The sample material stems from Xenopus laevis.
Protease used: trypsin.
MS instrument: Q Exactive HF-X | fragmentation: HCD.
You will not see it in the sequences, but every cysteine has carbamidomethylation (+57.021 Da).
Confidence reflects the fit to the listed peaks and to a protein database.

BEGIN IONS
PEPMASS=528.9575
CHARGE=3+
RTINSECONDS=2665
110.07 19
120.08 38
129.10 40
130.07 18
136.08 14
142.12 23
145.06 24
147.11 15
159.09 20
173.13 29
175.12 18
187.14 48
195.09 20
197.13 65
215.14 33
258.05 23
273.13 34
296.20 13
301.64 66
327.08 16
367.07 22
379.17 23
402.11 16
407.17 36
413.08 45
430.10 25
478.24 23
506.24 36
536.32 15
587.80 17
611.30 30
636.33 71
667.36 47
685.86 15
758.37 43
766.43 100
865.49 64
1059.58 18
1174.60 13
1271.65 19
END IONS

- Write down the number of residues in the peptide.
  14 amino acid residues.

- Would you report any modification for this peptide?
  No, none.

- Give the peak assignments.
  - 766.43: y6
- 636.33: y11(2+)
- 197.13: b2-H2O
- 865.49: y7
- 187.14: a2
- 667.36: y5
- 120.08: immonium F
- 506.24: internal-PDGHV
- 407.17: internal-PDGH
- 215.14: b2
- 195.09: internal-GH
- 1271.65: y11
- 110.07: immonium H
- 175.12: y1
- 1059.58: y9
- 587.80: y10(2+)
- 685.86: y12(2+)
- 536.32: y4
- 1174.60: y10
- 296.20: b3-H2O

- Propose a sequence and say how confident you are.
  ITVPDGHVVMLTFR
How sure: 99%

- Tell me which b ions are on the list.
  b2.

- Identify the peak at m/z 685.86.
  The ion observed at m/z 685.86 is y12(2+). It represents the last 12 residues (VPDGHVVMLTFR), charge 2+.